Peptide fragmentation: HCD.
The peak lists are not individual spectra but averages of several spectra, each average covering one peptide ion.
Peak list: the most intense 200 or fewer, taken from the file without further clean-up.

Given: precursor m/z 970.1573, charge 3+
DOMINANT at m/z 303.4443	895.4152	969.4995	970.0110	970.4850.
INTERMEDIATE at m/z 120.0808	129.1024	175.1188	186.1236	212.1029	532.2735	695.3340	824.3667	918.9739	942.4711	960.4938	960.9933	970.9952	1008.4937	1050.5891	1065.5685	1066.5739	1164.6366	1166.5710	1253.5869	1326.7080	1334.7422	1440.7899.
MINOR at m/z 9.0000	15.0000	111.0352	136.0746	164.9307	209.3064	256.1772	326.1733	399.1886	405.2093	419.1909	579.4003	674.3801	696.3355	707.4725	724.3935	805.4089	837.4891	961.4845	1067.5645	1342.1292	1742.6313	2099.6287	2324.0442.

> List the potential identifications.
RVPLLQIDDFELSESSAIAEYLEDR - 0.99

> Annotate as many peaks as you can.
  895.4152 y7
  1008.4937 y8
  824.3667 y6
  175.1188 y1
  1050.5891 b9
  1166.5710 y10
  120.0808 b2-NH3²⁺
  695.3340 y5
  1253.5869 y11
  1326.7080 b11
  532.2735 y4
  942.4711 b17-NH3²⁺
  696.3355 y5 isotope
  136.0746 immonium Y
  707.4725 b6
  419.1909 y3
  579.4003 b5
  256.1772 b2

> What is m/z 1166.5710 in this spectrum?
The peak at m/z 1166.5710 is y10: the last 10 residues (SAIAEYLEDR), charge 1+.